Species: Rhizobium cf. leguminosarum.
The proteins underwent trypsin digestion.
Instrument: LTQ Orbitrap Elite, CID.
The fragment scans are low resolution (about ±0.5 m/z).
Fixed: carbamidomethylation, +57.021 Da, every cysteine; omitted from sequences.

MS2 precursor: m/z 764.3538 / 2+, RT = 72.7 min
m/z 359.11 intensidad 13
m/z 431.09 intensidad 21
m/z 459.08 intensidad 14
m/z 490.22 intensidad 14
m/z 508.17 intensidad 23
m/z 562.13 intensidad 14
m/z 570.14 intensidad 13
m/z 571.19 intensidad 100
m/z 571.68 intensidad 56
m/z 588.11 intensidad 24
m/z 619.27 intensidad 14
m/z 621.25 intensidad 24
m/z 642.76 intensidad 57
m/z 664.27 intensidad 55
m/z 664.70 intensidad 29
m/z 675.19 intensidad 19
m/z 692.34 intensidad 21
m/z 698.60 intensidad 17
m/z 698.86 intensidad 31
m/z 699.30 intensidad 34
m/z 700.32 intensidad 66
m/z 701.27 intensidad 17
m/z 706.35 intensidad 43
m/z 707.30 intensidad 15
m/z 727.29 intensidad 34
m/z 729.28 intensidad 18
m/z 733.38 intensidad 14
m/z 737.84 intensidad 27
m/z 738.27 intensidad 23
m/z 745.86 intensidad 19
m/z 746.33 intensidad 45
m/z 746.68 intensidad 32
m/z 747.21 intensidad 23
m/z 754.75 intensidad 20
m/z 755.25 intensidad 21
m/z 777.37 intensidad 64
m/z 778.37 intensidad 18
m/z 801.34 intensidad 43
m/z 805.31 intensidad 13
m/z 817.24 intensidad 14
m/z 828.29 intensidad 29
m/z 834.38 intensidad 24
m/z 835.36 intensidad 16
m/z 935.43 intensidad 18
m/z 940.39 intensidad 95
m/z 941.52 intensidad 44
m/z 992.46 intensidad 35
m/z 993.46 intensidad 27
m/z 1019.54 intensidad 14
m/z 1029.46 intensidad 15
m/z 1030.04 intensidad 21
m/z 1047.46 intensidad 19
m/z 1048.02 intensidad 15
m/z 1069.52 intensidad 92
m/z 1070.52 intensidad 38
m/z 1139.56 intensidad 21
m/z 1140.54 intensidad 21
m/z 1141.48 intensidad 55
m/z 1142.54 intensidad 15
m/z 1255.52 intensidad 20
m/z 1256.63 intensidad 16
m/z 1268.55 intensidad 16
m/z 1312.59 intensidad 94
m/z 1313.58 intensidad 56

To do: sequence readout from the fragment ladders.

The uncharged mass of the precursor at m/z 764.3538 (2+) is 1526.693 Da.

Series: y; read from: C-terminus; start: water plus a proton (19.018):
y(n) 359.11: +340.09 = an unresolved gap
y(n) 490.22: +131.11 = M
y(n) 619.27: +129.05 = E
y(n) 706.35: +87.08 = S
y(n) 777.37: +71.02 = A
y(n) 940.39: +163.02 = Y
y(n) 1069.52: +129.13 = E
y(n) 1255.52: +186.00 = W
y(n) 1312.59: +57.07 = G
From the last y ion up to MH+: 215.11 = perhaps K/Q + S, or N + T (order unknown)

Series: b; read from: N-terminus; start: a proton (1.007):
b(n) 459.08: +458.07 = an unresolved gap
b(n) 588.11: +129.03 = E
b(n) 1268.55: +680.44 = an unresolved gap
MH+ less water exceeds the last b ion by 241.14, corresponding to perhaps K/Q + L/I (order unknown)

Given the precursor mass, the b ion at 1268.55 and the y ion at 359.11 break bonds that are 98.95 apart: V

The steps fix (215.11 Da)GWEYASEMV(241.14 Da), where a mass stands for residues that they leave open.

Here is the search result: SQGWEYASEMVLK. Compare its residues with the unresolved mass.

- SQ: calculated 215.091, observed 215.11
- LK: calculated 241.179, observed 241.14
Total: 1526.708 Da calculated, 1526.693 Da from the precursor.

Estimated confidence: 90%
Assigned peaks: [(359.11, "y3+"), (431.09, "a4+"), (459.08, "b4+"), (490.22, "y4+"), (570.14, "b5-H2O+"), (571.19, "b5-NH3+"), (588.11, "b5+"), (619.27, "y5+"), (706.35, "y6+"), (707.30, "y6+ iso1"), (755.25, "precursor-H2O++"), (777.37, "y7+"), (778.37, "y7+ iso1"), (805.31, "b7-NH3+"), (940.39, "y8+"), (941.52, "y8+ iso1"), (1069.52, "y9+"), (1070.52, "y9+ iso1"), (1255.52, "y10+"), (1256.63, "y10+ iso1"), (1268.55, "b11+"), (1312.59, "y11+"), (1313.58, "y11+ iso1")]